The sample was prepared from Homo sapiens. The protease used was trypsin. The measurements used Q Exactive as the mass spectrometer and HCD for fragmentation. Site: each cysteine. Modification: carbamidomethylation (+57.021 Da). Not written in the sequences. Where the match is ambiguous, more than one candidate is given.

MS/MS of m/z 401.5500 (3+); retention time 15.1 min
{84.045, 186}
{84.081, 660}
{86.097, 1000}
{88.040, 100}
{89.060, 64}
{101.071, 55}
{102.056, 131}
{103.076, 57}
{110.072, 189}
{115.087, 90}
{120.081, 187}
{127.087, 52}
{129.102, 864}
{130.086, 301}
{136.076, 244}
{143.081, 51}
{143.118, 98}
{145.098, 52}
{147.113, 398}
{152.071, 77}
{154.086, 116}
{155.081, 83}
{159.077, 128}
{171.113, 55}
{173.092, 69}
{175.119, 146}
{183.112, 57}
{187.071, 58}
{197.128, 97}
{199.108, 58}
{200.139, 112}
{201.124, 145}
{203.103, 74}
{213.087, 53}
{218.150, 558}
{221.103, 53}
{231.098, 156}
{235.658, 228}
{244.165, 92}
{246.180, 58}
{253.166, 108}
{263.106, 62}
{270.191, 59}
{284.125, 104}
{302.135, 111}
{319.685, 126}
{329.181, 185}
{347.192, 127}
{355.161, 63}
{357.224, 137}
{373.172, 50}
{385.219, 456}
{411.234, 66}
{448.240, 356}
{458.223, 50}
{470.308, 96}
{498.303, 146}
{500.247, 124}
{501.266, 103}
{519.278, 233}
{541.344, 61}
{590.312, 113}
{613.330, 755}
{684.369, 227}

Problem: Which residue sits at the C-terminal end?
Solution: Lysine, i.e. K.

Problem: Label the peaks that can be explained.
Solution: 84.045 (imm E-H2O) | 84.081 (imm K-NH3) | 86.097 (imm L/I) | 88.040 (imm D) | 102.056 (imm E) | 115.087 (AA-CO internal) | 127.087 (b2-NH3++) | 129.102 (y1-H2O) | 130.086 (y1-NH3) | 143.081 (AA internal) | 145.098 (AT-CO internal) | 147.113 (y1) | 155.081 (AT-H2O internal) | 159.077 (DA-CO internal) | 173.092 (AT internal) | 187.071 (DA internal) | 200.139 (y2-H2O) | 201.124 (y2-NH3) | 203.103 (TE-CO internal) | 213.087 (TE-H2O internal) | 218.150 (y2) | 231.098 (TE internal) | 253.166 (b2-NH3) | 270.191 (b2) | 284.125 (ATE-H2O internal) | 302.135 (ATE internal) | 329.181 (y3-H2O) | 347.192 (y3) | 357.224 (a3) | 373.172 (AATE internal) | 385.219 (b3) | 448.240 (y4) | 458.223 (y9-H2O++) | 470.308 (a4) | 498.303 (b4) | 500.247 (RDID internal) | 501.266 (y5-H2O) | 519.278 (y5) | 590.312 (y6) | 613.330 (b5) | 684.369 (b6)

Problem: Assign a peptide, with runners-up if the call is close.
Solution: IRDIDAATEAK (99%)

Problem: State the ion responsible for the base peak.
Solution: m/z 86.097 is imm L/I: the immonium ion of leucine or isoleucine.